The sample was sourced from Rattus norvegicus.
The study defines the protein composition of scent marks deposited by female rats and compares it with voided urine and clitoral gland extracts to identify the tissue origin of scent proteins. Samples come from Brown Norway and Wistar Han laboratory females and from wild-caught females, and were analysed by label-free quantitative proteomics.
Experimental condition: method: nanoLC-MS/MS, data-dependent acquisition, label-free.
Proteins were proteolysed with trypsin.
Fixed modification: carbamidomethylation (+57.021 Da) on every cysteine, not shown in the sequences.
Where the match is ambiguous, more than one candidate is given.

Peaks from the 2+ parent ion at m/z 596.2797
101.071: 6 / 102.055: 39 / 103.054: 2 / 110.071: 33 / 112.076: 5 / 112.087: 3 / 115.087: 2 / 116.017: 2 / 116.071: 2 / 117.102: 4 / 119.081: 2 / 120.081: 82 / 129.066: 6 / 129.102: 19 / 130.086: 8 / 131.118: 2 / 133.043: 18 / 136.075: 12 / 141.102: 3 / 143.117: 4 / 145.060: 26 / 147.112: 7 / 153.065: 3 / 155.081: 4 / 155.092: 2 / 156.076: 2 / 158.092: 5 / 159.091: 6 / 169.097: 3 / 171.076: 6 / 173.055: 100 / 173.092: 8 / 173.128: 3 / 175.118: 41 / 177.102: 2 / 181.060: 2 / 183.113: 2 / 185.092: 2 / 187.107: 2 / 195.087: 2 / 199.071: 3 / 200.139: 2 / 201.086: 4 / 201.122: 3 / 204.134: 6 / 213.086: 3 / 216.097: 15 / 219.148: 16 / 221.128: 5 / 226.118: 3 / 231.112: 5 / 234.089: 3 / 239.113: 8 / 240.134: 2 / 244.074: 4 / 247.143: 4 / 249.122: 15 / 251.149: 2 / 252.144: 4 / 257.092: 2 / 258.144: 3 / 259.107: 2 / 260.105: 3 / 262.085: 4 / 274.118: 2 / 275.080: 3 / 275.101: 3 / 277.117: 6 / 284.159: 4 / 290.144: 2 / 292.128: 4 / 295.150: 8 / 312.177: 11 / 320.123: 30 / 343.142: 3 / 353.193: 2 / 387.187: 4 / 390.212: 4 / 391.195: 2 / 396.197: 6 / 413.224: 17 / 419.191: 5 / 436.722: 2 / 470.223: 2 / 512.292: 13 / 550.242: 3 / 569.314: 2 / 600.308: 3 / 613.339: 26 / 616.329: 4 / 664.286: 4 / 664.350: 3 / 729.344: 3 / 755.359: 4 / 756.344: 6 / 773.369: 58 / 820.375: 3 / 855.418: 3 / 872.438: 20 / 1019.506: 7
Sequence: (+43.01)-EFVCTVTHR
ID confidence: high
Could also be: nothing close
Molecular formula: C50H78N16O16S | Calculated mass: 1190.5502 Da | Matched intensity: 70% | Cleavages seen: 8 of 8 | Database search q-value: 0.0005 | Precursor neutral mass: 1190.545 Da
Marked peaks:
  173.055 b1+
  120.081 immonium F
  773.369 y6+
  175.118 y1+
  102.055 immonium E
  110.071 immonium H
  320.123 b2+
  145.060 a1+
  613.339 y5+
  872.438 y7+
  133.043 immonium C(cam)
  413.224 y3+
  219.148 int(FV-CO)
  512.292 y4+
  312.177 y2+
  295.150 y2-NH3+
  239.113 int(TH)
  1019.506 y8+
  756.344 y6-NH3+
  396.197 y3-NH3+
  158.092 y1-NH3+
  419.191 b3+
  755.359 y6-H2O+
  387.187 y6++
  244.074 int(CT-H2O)
  262.085 int(CT)
  247.143 int(FV)
  292.128 a2+
  260.105 int(VC)
  201.122 int(TV)
  112.087 immonium R-NH3
  234.089 int(CT-CO)
  173.128 int(TV-CO)
  855.418 y7-NH3+
  436.722 y7++
  183.113 int(TV-H2O)
  391.195 a3+